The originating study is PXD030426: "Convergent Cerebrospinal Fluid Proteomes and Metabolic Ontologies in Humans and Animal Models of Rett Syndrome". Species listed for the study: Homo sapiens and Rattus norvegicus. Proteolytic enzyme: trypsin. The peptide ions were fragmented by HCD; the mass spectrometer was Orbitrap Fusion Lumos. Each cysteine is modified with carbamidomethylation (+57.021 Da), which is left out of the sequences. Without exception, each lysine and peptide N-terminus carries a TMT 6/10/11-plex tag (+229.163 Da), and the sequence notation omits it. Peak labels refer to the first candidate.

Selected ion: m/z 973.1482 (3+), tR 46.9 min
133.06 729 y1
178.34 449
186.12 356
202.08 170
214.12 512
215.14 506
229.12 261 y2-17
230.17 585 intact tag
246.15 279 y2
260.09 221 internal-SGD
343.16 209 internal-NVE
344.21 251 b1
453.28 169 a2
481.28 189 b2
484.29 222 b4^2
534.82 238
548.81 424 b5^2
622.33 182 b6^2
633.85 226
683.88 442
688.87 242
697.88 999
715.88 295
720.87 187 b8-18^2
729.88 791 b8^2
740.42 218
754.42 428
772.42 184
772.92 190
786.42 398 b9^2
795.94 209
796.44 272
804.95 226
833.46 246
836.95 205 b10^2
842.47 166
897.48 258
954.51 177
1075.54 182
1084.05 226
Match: NHKEEM[+15.9949]SQLTGQNSGDVNVEIN
Estimated confidence: 90%
PTMs: oxidation on M6
Formula: C114[13C]8H199N33[15N]2O45S
Matched intensity: 42%
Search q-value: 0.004
Protein: Keratin, type I cytoskeletal 9 (KRT9, P35527)
Measured neutral mass: 2916.423 Da